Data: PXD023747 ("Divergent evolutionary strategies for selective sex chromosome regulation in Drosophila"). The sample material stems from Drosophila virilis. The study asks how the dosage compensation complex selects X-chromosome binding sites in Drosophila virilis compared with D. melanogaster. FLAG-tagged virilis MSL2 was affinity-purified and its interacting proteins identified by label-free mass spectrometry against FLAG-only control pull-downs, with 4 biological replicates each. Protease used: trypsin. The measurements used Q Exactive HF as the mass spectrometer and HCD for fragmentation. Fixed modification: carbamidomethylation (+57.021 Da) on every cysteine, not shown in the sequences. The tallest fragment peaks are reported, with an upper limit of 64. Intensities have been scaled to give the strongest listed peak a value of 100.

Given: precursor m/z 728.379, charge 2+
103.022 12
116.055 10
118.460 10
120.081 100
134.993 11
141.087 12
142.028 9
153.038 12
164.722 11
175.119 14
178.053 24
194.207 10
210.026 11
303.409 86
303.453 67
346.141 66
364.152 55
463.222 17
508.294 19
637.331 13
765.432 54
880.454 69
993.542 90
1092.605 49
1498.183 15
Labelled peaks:
120.081,imm F
175.119,y1
346.141,b3-H2O
364.152,b3
463.222,b4
508.294,y4
637.331,y5
765.432,y6
880.454,y7
993.542,y8
1092.605,y9
Candidate: (+42.01)-SSFVLDKESFVR (almost certain, 99%)
Modifications: acetylation on the N-terminus
Theoretical neutral mass: 1454.7405 Da
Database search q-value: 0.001
Species: Drosophila virilis